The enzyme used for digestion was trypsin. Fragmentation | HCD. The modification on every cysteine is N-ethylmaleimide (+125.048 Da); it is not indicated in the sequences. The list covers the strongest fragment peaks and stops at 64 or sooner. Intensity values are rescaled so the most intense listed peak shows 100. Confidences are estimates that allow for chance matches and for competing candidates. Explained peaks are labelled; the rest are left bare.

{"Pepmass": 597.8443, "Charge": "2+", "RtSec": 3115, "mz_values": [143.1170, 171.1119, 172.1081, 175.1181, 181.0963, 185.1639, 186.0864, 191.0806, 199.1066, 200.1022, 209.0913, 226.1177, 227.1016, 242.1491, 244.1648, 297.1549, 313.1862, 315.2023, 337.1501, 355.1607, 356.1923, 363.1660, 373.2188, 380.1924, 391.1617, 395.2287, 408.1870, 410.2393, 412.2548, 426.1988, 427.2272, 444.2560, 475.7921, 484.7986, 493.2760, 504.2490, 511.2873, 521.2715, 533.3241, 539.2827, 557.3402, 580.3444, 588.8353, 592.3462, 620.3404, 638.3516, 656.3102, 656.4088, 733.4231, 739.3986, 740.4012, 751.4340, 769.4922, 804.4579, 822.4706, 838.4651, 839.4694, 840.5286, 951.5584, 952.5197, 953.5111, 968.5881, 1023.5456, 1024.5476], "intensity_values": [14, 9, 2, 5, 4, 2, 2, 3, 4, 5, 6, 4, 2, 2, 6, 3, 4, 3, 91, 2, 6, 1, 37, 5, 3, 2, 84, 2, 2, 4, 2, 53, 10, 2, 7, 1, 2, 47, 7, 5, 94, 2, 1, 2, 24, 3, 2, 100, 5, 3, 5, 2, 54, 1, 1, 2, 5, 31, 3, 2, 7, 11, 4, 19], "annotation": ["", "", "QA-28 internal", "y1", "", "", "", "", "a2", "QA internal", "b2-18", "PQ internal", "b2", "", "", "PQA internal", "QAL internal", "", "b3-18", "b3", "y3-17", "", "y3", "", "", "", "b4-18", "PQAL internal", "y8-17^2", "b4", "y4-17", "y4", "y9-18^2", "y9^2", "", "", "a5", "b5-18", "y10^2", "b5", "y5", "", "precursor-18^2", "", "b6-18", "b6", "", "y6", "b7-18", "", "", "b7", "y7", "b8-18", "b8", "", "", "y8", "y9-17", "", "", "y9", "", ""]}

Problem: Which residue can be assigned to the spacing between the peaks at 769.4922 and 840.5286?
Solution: The residue matching the gap of 71.0364 is alanine (A), residue mass 71.0371.

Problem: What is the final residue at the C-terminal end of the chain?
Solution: R, that is, arginine.

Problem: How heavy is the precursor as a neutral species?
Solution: 1193.674 Da, i.e. (m/z − 1.00728) × 2.

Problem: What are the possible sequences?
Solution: Q(+0.98)PQALVLAPTR, 99%